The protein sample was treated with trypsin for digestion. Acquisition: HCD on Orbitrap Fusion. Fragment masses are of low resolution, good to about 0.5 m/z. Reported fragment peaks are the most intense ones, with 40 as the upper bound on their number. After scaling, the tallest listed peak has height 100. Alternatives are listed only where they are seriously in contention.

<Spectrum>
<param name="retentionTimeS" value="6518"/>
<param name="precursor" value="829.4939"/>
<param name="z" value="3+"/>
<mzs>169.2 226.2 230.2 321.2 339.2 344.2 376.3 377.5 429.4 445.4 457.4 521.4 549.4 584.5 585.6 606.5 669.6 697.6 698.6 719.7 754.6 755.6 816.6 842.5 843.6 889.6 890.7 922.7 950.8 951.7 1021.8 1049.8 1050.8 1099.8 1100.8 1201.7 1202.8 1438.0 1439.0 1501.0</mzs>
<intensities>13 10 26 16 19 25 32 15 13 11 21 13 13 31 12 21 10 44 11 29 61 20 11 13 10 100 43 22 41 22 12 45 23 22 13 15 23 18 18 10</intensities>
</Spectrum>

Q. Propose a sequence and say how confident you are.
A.
* (+229.16)-GSPLLGPVVPGPSPIPSVTEK(+229.16) (99%)

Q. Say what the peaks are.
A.
376.3  y1 +K(+229.16)
606.5  y3 +TE
889.6  y6 +PSV
445.4  y6++
1099.8  y8 +PI
1438.0  y12
719.7  y12++
584.5  b4
697.6  b5 +L
754.6  b6 +G
950.8  b8 +PV
1049.8  b9 +V
669.6  a5
922.7  a8
1021.8  a9
585.6  b4 iso1
698.6  b5 iso1
755.6  b6 iso1
890.7  y6 iso1
951.7  b8 iso1
1050.8  b9 iso1
1439.0  y12 iso1

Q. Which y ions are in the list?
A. y1, y3, y6, y8 and y12.